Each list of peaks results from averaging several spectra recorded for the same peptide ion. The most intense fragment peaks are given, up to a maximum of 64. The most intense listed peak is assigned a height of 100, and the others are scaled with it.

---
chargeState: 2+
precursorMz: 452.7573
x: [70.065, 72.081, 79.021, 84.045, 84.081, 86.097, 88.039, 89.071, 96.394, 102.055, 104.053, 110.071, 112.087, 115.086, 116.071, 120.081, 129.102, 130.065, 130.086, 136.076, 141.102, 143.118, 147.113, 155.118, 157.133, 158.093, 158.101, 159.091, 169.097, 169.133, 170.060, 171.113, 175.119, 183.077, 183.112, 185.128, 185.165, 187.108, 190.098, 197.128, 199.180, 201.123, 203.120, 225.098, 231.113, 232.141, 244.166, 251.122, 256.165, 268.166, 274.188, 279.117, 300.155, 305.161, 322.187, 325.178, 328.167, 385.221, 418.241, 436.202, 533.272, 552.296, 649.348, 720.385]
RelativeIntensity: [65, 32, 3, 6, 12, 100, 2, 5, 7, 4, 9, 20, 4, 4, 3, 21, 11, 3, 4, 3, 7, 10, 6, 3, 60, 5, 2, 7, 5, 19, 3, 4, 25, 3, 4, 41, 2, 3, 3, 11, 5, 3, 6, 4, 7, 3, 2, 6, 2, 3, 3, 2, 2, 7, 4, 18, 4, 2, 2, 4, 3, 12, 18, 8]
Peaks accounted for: imm(P) 70.065; imm(V) 72.081; imm(L/I) 86.097; imm(M) 104.053; imm(R-NH3) 112.087; imm(F) 120.081; internal-AP-CO 141.102; a2 157.133; y1-NH3 158.093; internal-AP 169.097; internal-PV-CO 169.133; y1 175.119; b2 185.128; internal-PV 197.128; internal-VM-CO 203.120; internal-VM 231.113; internal-MF-CO 251.122; b3 256.165; internal-APV 268.166; internal-MF 279.117; y2-NH3 305.161; y2 322.187; y5^2+ 325.178; internal-PVM 328.167; y3-NH3 436.202; y4 552.296; y5 649.348; y6 720.385
Peptide matches:
1. ALAPVMFR - 0.99
Modifications: none
Formula: C42H69N11O9S
Calculated mass: 903.5000 Da
Matched intensity: 75%
Protein: Putative type II secretion system L-type protein YghE (yghE, Q46833)
Organism: Escherichia coli

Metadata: The sample is from Escherichia coli. The fragments were produced by HCD.